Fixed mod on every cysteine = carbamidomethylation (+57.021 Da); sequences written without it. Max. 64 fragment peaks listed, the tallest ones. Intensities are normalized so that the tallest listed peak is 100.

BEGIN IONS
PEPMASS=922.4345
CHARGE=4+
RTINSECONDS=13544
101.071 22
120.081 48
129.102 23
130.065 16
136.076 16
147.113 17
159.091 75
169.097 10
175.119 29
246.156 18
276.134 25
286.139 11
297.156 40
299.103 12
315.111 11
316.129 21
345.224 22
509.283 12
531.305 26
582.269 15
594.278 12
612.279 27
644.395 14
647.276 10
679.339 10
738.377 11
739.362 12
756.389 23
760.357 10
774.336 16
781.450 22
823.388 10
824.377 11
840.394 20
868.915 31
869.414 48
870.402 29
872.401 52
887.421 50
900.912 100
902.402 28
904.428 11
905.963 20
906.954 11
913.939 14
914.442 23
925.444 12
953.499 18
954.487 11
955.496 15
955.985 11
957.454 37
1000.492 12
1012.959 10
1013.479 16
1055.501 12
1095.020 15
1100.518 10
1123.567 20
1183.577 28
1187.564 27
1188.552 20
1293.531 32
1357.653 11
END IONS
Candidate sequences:
- IAGTNAEVMPAQWEFQIGPCEGISM(ox)GDHLWVAR: near certain
Mass error: -0.7 ppm; Share of listed intensity explained: 68%; Bond coverage: 17 of 32; Protein's organism: Homo sapiens; Residues the ladder does not order: I1-V8, P10-Q12, W13-E14, F15-Q16, P19-E21, G22-I23, G26-D27
Matched peaks:
175.119  y1 +R
246.156  y2 +A
345.224  y3 +V
531.305  y4 +W
644.395  y5 +L
781.450  y6 +H
953.499  y8 +GD
1100.518  y9 +M(ox)
1187.564  y10 +S
594.278  y10++
1357.653  y12 +GI
679.339  y12++
872.401  y15++ +PCE
900.912  y16++ +G
957.454  y17++ +I
1095.020  y19++ +FQ
756.389  b8
887.421  b9 +M
1183.577  b12 +PAQ
1123.567  y10-CH4SO
868.915  y16-CH4SO++
1012.959  y18-NH3++
738.377  b8-H2O
739.362  b8-NH3
869.414  b9-H2O
870.402  b9-NH3
169.097  int PA
276.134  int FQ
297.156  int PAQ
315.111  int GPC
316.129  int WE
612.279  int PAQWE
101.071  immonium Q
120.081  immonium F
159.091  immonium W

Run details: Sample: Homo sapiens. Experimental condition: material: ejaculated spermatozoa. Protease used: trypsin. Frag. method: HCD.